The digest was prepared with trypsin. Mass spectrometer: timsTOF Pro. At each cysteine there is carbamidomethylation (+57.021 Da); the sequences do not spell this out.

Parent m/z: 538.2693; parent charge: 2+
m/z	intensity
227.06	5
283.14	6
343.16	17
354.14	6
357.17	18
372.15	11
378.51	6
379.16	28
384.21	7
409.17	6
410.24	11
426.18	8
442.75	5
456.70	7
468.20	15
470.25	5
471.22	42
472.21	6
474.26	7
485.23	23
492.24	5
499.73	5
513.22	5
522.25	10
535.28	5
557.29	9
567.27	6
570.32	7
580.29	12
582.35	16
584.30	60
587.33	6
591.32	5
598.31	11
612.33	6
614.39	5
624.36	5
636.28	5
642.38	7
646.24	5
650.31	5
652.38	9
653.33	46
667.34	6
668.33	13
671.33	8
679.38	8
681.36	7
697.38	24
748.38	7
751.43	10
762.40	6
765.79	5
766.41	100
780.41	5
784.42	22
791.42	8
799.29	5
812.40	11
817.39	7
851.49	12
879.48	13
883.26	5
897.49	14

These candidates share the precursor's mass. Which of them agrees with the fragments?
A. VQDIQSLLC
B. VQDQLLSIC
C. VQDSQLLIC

B, which is VQDQLLSIC.

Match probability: 98%
Annotation: 343.16 -> b_3; 357.17 -> internal DQL; 372.15 -> internal QDQ; 379.16 -> y_3; 470.25 -> internal DQLL; 471.22 -> b_4; 492.24 -> y_4; 567.27 -> b_5-NH3; 584.30 -> b_5; 587.33 -> y_5-H2O; 679.38 -> b_6-H2O; 697.38 -> b_6; 766.41 -> b_7-H2O; 784.42 -> b_7; 879.48 -> b_8-H2O; 897.49 -> b_8